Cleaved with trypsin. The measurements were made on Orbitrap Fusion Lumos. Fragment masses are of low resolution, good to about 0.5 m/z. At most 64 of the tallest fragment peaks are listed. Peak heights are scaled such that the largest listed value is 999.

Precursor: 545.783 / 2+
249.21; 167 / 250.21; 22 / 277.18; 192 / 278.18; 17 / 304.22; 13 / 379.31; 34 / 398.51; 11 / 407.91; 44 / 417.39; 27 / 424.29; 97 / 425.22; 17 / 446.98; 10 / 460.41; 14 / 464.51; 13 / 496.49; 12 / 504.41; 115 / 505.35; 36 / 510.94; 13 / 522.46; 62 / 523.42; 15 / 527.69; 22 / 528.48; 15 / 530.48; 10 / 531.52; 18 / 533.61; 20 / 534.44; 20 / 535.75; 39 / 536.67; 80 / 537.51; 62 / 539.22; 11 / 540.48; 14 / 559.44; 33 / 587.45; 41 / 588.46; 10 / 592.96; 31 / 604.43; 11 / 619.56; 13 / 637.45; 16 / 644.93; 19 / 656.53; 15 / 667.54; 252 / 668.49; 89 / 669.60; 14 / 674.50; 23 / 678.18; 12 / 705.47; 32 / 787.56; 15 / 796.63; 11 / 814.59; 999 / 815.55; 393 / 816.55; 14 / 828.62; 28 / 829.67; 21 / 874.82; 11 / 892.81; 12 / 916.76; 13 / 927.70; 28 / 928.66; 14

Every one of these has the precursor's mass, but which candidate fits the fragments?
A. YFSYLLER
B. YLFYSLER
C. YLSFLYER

B; YLFYSLER.

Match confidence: very high
Peaks accounted for: 417.39 = y3, 504.41 = y4, 667.54 = y5, 814.59 = y6, 407.91 = y6(2+), 927.70 = y7, 277.18 = b2, 424.29 = b3, 587.45 = b4, 674.50 = b5, 249.21 = a2, 559.44 = a4, 536.67 = parent-H2O(2+), 425.22 = b3 iso1, 505.35 = y4 iso1, 588.46 = b4 iso1, 668.49 = y5 iso1, 815.55 = y6 iso1, 928.66 = y7 iso1